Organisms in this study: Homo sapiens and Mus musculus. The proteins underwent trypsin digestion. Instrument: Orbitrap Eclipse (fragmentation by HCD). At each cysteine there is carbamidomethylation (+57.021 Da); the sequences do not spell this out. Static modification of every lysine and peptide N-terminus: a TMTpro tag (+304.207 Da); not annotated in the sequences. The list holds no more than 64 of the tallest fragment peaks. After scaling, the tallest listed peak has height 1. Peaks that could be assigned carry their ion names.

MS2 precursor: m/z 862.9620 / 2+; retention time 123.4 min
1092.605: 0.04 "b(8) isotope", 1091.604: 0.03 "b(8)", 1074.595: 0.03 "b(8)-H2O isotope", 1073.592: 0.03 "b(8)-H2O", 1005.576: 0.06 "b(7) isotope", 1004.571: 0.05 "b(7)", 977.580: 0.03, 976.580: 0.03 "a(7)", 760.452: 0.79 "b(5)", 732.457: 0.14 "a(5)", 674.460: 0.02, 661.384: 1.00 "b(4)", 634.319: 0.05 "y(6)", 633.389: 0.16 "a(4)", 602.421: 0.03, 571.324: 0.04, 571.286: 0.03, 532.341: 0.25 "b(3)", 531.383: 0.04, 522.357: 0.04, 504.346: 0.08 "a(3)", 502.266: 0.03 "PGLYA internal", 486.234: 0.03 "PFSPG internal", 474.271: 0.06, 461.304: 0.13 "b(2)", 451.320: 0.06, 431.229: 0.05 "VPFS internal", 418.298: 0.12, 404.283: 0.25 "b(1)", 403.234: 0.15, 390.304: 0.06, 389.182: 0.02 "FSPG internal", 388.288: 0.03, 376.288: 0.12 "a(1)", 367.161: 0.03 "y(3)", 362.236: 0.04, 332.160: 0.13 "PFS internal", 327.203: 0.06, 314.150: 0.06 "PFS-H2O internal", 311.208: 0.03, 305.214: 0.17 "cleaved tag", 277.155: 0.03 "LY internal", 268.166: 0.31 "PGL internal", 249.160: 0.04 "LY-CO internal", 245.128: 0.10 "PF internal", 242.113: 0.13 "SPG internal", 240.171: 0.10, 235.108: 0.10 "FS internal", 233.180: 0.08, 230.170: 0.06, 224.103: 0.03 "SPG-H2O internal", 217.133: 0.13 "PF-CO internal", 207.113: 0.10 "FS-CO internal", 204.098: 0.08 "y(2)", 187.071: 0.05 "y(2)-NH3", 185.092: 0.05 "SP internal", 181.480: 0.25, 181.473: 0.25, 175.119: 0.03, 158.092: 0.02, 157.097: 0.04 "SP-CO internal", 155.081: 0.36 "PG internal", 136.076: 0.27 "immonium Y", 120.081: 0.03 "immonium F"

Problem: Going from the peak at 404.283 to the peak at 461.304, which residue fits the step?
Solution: Gap: 57.021 | Match: glycine (G) | Residue mass: 57.021

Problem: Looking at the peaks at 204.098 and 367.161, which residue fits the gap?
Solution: With a residue mass of 163.063, tyrosine (Y) matches the gap of 163.063.

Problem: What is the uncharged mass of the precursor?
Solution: Take the m/z, subtract 1.00728, multiply what remains by 2, and you get 1723.909 Da.

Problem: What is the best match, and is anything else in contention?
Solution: VGAEVPFSPGLYAN (99%)

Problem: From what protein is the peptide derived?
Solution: Nuclear pore membrane glycoprotein 210 (Nup210, Q9QY81, Mus musculus), residues 1681 to 1694.